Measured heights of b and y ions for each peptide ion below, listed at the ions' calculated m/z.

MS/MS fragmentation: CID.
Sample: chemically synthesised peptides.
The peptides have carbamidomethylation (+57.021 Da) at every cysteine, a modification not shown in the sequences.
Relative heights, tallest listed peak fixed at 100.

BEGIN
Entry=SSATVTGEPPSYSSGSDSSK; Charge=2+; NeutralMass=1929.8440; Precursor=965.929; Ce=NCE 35
mz	relative abundance	annotation
321.177	1	y3
347.156	1	b4
436.204	1	y4
446.225	2	b5
502.712	1	y10(2+)
523.236	1	y5
547.272	1	b6
580.257	1	y6
599.765	1	y12(2+)
604.294	1	b7
664.286	1	y13(2+)
667.289	2	y7
733.336	13	b8
743.321	1	y15(2+)
754.321	4	y8
792.855	1	y16(2+)
830.389	1	b9
843.379	1	y17(2+)
878.897	1	y18(2+)
917.385	3	y9
922.413	1	y19(2+)
927.442	1	b10
1004.417	1	y10
1014.474	1	b11
1101.469	3	y11
1177.537	3	b12
1198.522	100	y12
1264.569	2	b13
1327.565	4	y13
1351.601	1	b14
1384.586	11	y14
1408.623	1	b15
1485.634	14	y15
1584.702	1	y16
1685.750	1	y17
1697.714	1	b18
1756.787	1	y18
1784.746	1	b19
END

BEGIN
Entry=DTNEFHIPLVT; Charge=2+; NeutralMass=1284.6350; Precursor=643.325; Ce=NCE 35
mz	relative abundance	annotation
217.082	1	b2
219.134	2	y2
331.125	1	b3
332.218	1	y3
340.211	1	y6(2+)
372.651	1	b6(2+)
429.193	4	b7(2+)
429.271	4	y4
460.167	1	b4
477.719	1	b8(2+)
534.261	6	b9(2+)
542.355	1	y5
583.796	100	b10(2+)
607.236	1	b5
679.414	1	y6
744.295	1	b6
826.482	2	y7
857.379	7	b7
954.432	1	b8
955.525	1	y8
1067.516	14	b9
1069.568	1	y9
1166.584	7	b10
1170.615	1	y10
END

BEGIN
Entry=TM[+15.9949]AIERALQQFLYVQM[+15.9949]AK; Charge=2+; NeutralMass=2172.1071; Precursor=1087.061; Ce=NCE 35
mz	relative abundance	annotation
365.185	17	y3
433.212	3	b4
493.244	30	y4
515.771	5	b9(2+)
562.254	5	b5
572.297	4	y9(2+)
579.800	8	b10(2+)
592.312	37	y5
636.326	2	y10(2+)
653.335	15	b11(2+)
709.877	14	b12(2+)
718.355	12	b6
728.387	17	y12(2+)
755.376	60	y6
789.392	31	b7
791.408	10	b13(2+)
806.437	39	y13(2+)
840.943	18	b14(2+)
868.460	30	y7
902.476	33	b8
904.972	15	b15(2+)
927.501	16	y15(2+)
963.019	26	y16(2+)
978.490	23	b16(2+)
1014.008	31	b17(2+)
1015.528	50	y8
1030.535	69	b9
1036.537	12	y17(2+)
1143.587	25	y9
1158.594	40	b10
1271.645	17	y10
1305.662	39	b11
1384.729	11	y11
1418.746	77	b12
1455.766	10	y12
1581.809	69	b13
1611.868	6	y13
1680.878	100	b14
1740.910	4	y14
1808.936	33	b15
1925.031	1	y16
1955.972	4	b16
END

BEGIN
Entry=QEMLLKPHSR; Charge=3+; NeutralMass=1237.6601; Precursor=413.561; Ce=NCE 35
mz	relative abundance	annotation
175.119	5	y1
200.109	4	y3(2+)
248.635	70	y4(2+)
258.108	8	b2
262.151	8	y2
312.682	99	y5(2+)
369.224	82	y6(2+)
372.210	24	b6(2+)
389.149	3	b3
399.210	16	y3
420.736	1	b7(2+)
425.767	62	y7(2+)
489.265	2	b8(2+)
491.287	91	y8(2+)
496.263	100	y4
502.233	3	b4
532.781	4	b9(2+)
555.808	11	y9(2+)
615.317	4	b5
624.358	4	y5
737.442	1	y6
743.412	1	b6
850.526	1	y7
981.566	1	y8
END

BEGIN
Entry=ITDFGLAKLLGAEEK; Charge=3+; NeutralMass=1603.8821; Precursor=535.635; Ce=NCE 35
mz	relative abundance	annotation
215.139	13	b2
267.132	1	y5(2+)
276.155	6	y2
323.674	2	y6(2+)
330.166	2	b3
380.216	2	y7(2+)
405.198	1	y3
423.740	2	b8(2+)
444.263	2	y8(2+)
476.235	2	y4
477.234	2	b4
480.282	8	b9(2+)
533.257	1	y5
534.256	1	b5
536.324	1	y10(2+)
536.824	1	b10(2+)
564.835	11	y11(2+)
565.334	7	b11(2+)
600.853	1	b12(2+)
638.369	27	y12(2+)
646.341	7	y6
647.340	4	b6
665.374	1	b13(2+)
695.882	100	y13(2+)
718.377	3	b7
729.896	1	b14(2+)
746.406	65	y14(2+)
759.425	4	y7
846.472	3	b8
887.520	1	y8
958.557	1	y9
959.556	6	b9
1071.641	1	y10
1072.640	1	b10
1128.662	1	y11
1129.662	1	b11
1200.699	1	b12
1390.758	1	y13
END

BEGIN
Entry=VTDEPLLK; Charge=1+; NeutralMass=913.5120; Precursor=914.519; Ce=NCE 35
mz	relative abundance	annotation
260.197	2	y2
316.150	1	b3
373.281	4	y3
445.193	6	b4
470.334	100	y4
542.246	4	b5
599.376	43	y5
655.330	13	b6
714.403	14	y6
768.414	25	b7
815.451	5	y7
END

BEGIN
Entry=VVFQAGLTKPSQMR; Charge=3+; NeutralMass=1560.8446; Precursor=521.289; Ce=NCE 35
mz	relative abundance	annotation
175.119	1	y1
199.144	6	b2
261.129	1	y4(2+)
306.159	1	y2
309.655	2	y5(2+)
346.213	1	b3
373.703	2	y6(2+)
424.226	1	y7(2+)
434.218	2	y3
472.782	9	b9(2+)
474.271	6	b4
480.768	2	y8(2+)
509.279	19	y9(2+)
544.798	9	y10(2+)
545.308	5	b5
564.824	1	b11(2+)
602.330	2	b6
608.827	6	y11(2+)
618.303	7	y5
682.361	100	y12(2+)
694.374	2	b13(2+)
715.414	4	b7
731.895	7	y13(2+)
746.398	1	y6
816.461	2	b8
847.445	1	y7
944.556	1	b9
960.530	1	y8
1017.551	1	y9
1088.588	1	y10
END

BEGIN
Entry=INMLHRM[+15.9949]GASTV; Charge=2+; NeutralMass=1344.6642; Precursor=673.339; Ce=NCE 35
mz	relative abundance	annotation
219.134	2	y2
228.134	25	b2
306.166	3	y3
359.175	33	b3
369.184	2	y7(2+)
377.203	1	y4
383.213	2	b6(2+)
434.225	6	y5
437.714	13	y8(2+)
472.259	12	b4
485.241	36	b8(2+)
494.256	11	y9(2+)
520.760	100	b9(2+)
559.776	45	y10(2+)
564.276	91	b10(2+)
581.260	26	y6
609.318	60	b5
614.800	100	b11(2+)
616.797	52	y11(2+)
737.361	69	y7
765.419	33	b6
874.420	96	y8
912.454	10	b7
969.476	6	b8
987.504	29	y9
1040.513	17	b9
1118.545	13	y10
1127.545	1	b10
1228.593	1	b11
1232.587	1	y11
END

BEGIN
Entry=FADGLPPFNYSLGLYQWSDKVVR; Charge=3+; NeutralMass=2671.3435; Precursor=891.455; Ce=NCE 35
mz	relative abundance	annotation
251.179	1	y4(2+)
274.187	1	y2
334.140	1	b3
352.208	1	y6(2+)
373.256	1	y3
391.161	1	b4
445.248	1	y7(2+)
501.351	1	y4
504.245	7	b5
509.277	1	y8(2+)
601.298	1	b6
647.351	1	y10(2+)
675.862	1	y11(2+)
698.351	1	b7
703.410	1	y6
732.404	1	y12(2+)
845.419	1	b8
914.473	1	y15(2+)
959.462	4	b9
988.007	1	y16(2+)
1017.548	1	y8
1036.534	3	y17(2+)
1085.060	100	y18(2+)
1122.526	1	b10
1141.602	1	y19(2+)
1150.555	1	b20(2+)
1170.113	2	y20(2+)
1180.611	1	y9
1209.557	1	b11
1227.626	3	y21(2+)
1249.623	1	b22(2+)
1293.695	1	y10
1350.716	1	y11
1492.747	1	b14
1655.810	1	b15
1783.869	1	b16
END

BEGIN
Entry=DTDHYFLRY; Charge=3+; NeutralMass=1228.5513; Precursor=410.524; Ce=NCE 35
mz	relative abundance	annotation
182.081	7	y1
217.082	9	b2
226.137	2	y3(2+)
235.088	1	b4(2+)
299.671	2	y4(2+)
316.619	1	b5(2+)
332.109	1	b3
338.182	6	y2
381.203	14	y5(2+)
390.153	4	b6(2+)
446.695	1	b7(2+)
449.732	3	y6(2+)
451.266	20	y3
469.168	1	b4
507.246	100	y7(2+)
524.746	3	b8(2+)
557.769	5	y8(2+)
598.335	4	y4
632.231	1	b5
761.398	1	y5
779.299	1	b6
892.384	1	b7
END